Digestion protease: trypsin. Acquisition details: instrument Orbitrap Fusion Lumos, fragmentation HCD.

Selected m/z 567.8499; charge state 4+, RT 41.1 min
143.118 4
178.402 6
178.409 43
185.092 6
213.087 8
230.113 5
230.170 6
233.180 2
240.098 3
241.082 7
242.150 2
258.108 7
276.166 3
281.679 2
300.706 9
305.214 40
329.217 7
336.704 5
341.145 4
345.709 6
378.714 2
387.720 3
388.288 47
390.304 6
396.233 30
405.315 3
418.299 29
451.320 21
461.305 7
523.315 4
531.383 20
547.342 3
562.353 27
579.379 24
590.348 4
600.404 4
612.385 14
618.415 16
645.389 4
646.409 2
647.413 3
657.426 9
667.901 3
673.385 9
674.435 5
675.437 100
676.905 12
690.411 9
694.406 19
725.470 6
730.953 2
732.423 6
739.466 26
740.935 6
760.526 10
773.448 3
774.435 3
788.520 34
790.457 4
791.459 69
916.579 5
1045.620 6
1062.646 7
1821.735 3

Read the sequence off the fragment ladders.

The precursor has m/z 567.8499 and charge 4+, which gives a neutral mass of 2267.370 Da.

We read the y series from the C-terminus, starting from water plus a proton (19.018):
y1 451.320: +432.302 = K(+304.21)
y2 579.379: +128.059 = Q
y3 694.406: +115.027 = D
y4 791.459: +97.053 = P
What is left from the last y ion to MH+: 1476.92 = a stretch that the mass alone does not identify

Take a proton (1.007) as the start and read the b series from the N-terminus:
b1 418.299: +417.292 = L/I with the terminal +304.21
b2 531.383: +113.084 = L/I
b3 618.415: +87.032 = S
b4 675.437: +57.022 = G
b5 788.520: +113.083 = L/I
b6 916.579: +128.059 = Q
b7 1045.620: +129.041 = E

Joining the ladders at b 1045.620 and y 791.459: 432.31 = K(+304.21)

Answer: the peptide is [TMTpro]-LLSGLQEK[TMTpro]PDQK[TMTpro], with calculated mass 2267.367 Da. The steps do not tell L from I, so the letters chosen there are not shown by the ladders.

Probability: 99%
Peaks accounted for:
m/z 185.092: int(PD-CO)
m/z 213.087: int(PD)
m/z 230.113: int(QE-CO)
m/z 240.098: int(QE-H2O)
m/z 242.150: int(LQ)
m/z 258.108: int(QE)
m/z 281.679: y2-NH3++
m/z 305.214: whole tag
m/z 341.145: int(PDQ)
m/z 387.720: y4-NH3++
m/z 390.304: a1
m/z 396.233: y4++
m/z 418.299: b1
m/z 451.320: y1
m/z 531.383: b2
m/z 562.353: y2-NH3
m/z 579.379: y2
m/z 600.404: b3-H2O
m/z 612.385: y5++
m/z 618.415: b3
m/z 645.389: int(K[TMTpro]PD)
m/z 657.426: b4-H2O
m/z 667.901: y6-H2O++
m/z 675.437: b4
m/z 676.905: y6++
m/z 690.411: int(QEK[TMTpro])
m/z 694.406: y3
m/z 730.953: b8-NH3++
m/z 732.423: y7-NH3++
m/z 739.466: b8++
m/z 740.935: y7++
m/z 760.526: a5
m/z 773.448: y4-H2O
m/z 774.435: y4-NH3
m/z 788.520: b5
m/z 791.459: y4
m/z 916.579: b6
m/z 1045.620: b7